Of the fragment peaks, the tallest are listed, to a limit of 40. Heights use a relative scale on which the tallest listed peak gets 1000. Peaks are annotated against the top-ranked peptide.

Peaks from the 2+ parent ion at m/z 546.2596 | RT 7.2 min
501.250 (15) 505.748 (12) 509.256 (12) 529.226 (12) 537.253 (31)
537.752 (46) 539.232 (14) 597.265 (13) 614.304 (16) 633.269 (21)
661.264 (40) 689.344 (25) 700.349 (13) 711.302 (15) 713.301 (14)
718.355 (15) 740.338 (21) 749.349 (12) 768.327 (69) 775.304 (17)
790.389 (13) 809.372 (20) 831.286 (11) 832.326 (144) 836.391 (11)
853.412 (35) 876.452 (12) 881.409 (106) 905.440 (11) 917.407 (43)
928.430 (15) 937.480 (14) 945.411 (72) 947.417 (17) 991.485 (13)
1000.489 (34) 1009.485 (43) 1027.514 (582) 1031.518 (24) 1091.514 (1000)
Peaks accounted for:
537.25,parent-H2O²⁺
537.75,parent-NH3²⁺
597.27,b5-CH4SO
633.27,a5
661.26,b5
689.34,y6
711.30,b6-CH4SO
768.33,b7-CH4SO
775.30,b6
832.33,b7
881.41,b8-CH4SO
945.41,b8
1091.51,parent
Peptide call: [+27.9949]-AM[+15.9949]REENGLK
Reliability: 0.30
Next best: none of these [0.70]

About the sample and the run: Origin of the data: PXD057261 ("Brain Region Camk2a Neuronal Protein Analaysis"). The origin of the sample is Mus musculus. Conditions of this sample: extract: BONCAT-labelled protein enrichment (DBCO beads). The protease used was trypsin. Run on timsTOF Pro.